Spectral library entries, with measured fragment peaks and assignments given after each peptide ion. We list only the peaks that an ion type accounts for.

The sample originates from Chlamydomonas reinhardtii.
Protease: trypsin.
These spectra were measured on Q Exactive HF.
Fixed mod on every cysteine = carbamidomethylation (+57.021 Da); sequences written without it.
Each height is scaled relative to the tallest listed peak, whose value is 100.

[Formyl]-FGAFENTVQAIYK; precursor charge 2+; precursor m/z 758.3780
130.086/2 [y1-NH3] 136.075/2 [Y immonium]
148.076/2 [a1] 176.071/4 [b1]
216.097/3 [internal NT] 233.092/53 [b2]
276.134/29 [a3] 286.118/4 [b3-H2O]
292.163/4 [y2-H2O] 304.129/100 [b3]
310.175/43 [y2] 313.187/4 [internal QAI]
400.221/10 [internal TVQA] 423.258/20 [y3]
451.197/18 [b4] 494.296/38 [y4]
622.358/22 [y5] 721.424/29 [y6]
777.309/25 [b7-H2O] 822.467/26 [y7]
936.510/57 [y8] 1065.549/75 [y9]
Reliability: 0.90